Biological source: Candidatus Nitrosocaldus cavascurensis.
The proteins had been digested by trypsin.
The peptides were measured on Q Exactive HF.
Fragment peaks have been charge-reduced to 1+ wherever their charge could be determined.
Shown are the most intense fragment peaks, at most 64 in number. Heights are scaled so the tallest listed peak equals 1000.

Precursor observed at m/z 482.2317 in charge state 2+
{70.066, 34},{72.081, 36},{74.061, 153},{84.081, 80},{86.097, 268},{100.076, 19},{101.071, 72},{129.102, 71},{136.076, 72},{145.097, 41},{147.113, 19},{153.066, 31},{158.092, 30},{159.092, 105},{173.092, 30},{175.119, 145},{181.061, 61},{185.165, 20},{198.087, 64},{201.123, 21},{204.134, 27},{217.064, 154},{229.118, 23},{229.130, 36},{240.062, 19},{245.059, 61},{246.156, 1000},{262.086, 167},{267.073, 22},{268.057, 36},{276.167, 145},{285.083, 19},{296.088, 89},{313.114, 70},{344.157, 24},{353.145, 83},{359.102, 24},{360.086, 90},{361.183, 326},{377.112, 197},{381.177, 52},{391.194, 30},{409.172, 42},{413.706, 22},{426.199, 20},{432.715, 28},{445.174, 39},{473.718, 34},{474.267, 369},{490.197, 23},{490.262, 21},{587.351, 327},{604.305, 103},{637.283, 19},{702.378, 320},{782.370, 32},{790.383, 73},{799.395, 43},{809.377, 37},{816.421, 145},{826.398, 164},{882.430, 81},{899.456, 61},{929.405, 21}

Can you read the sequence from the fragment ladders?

Charge 2+ and m/z 482.2317 put the neutral mass of the precursor at 962.449 Da.

From a start of water plus a proton (19.018), the y ions read from the C-terminal end:
y1 175.119: +156.101 = R
y2 246.156: +71.037 = A
y3 361.183: +115.027 = D
y4 474.267: +113.084 = L/I
y5 587.351: +113.084 = L/I
y6 702.378: +115.027 = D
y7 816.421: +114.043 = N
Subtracting the last y ion from MH+: 147.04 = M(+15.99)

Start at 1.007 (a proton) and follow the b series from the N-terminus:
b2 262.086: +261.079 = a mass that would fit C(+57.02) + T, or M(+15.99) + N
b3 377.112: +115.026 = D
b4 490.197: +113.085 = L/I

The match is M[Oxidation]NDLLDAR (calculated mass 962.449 Da). Note that the steps do not separate L from I.

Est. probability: 99%
Labelled peaks: {"86.10": "immonium L/I", "158.09": "y1-NH3", "175.12": "y1", "198.09": "b2-CH4SO", "201.12": "int DL-CO", "229.12": "int DL", "229.13": "y2-NH3", "245.06": "b2-NH3", "246.16": "y2", "262.09": "b2", "313.11": "b3-CH4SO", "344.16": "y3-NH3", "359.10": "b3-H2O", "360.09": "b3-NH3", "361.18": "y3", "377.11": "b3", "426.20": "b4-CH4SO", "473.72": "parent-NH3^2", "474.27": "y4", "490.20": "b4", "587.35": "y5", "702.38": "y6", "799.40": "y7-NH3", "816.42": "y7"}